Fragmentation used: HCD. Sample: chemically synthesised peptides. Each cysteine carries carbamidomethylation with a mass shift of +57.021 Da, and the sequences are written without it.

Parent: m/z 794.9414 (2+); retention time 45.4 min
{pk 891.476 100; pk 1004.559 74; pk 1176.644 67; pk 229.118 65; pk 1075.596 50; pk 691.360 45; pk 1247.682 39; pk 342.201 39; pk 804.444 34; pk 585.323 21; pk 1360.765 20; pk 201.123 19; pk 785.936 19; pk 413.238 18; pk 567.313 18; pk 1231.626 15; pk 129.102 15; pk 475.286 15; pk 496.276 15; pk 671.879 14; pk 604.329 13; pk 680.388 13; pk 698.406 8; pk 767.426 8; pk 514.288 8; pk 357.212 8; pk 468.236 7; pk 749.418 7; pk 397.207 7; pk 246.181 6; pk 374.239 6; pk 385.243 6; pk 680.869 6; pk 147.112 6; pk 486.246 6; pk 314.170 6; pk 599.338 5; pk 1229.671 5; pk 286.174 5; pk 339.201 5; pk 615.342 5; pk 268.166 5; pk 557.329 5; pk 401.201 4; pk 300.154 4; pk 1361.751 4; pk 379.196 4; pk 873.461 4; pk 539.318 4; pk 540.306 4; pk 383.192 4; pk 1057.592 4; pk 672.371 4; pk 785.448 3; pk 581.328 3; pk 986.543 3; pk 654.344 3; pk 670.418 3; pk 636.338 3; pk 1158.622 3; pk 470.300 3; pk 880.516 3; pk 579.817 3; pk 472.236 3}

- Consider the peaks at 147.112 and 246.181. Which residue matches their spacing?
  Measured gap 99.069 versus residue mass 99.068: a match to valine (V).

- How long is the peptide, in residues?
  Its length is 15 residues.

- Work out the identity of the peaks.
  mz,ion
147.112,y(1) +K
246.181,y(2) +V
374.239,y(3) +Q
475.286,y(4) +T
604.329,y(5) +E
691.360,y(6) +S
804.444,y(7) +L
891.476,y(8) +S
1004.559,y(9) +L
1075.596,y(10) +A
1176.644,y(11) +T
1247.682,y(12) +A
1360.765,y(13) +L
229.118,b(2) +VE
342.201,b(3) +L
413.238,b(4) +A
514.288,b(5) +T
585.323,b(6) +A
698.406,b(7) +L
129.102,y(1)-H2O
357.212,y(3)-NH3
873.461,y(8)-H2O
986.543,y(9)-H2O
1057.592,y(10)-H2O
579.817,y(11)-H2O^2
1229.671,y(12)-H2O
615.342,y(12)-H2O^2
671.879,y(13)-H2O^2
672.371,y(13)-NH3^2
496.276,b(5)-H2O
567.313,b(6)-H2O
767.426,b(8)-H2O
880.516,b(9)-H2O
201.123,a(2)
385.243,a(4)
557.329,a(6)
785.936,precursor-H2O^2
268.166,internal LAT-H2O
286.174,internal LAT
314.170,internal ELA

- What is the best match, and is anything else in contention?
  VELATALSLSETQVK 99%

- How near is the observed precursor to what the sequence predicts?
  Since the calculated m/z is 794.9433, the error works out to -2.3 ppm.

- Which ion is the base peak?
  m/z: 891.476 | Ion: y(8) | Description: the last 8 residues (SLSETQVK), charge 1+

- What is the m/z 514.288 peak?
  Ion: b(5). m/z: 514.288. Corresponds to the first 5 residues (VELAT), charge 1+.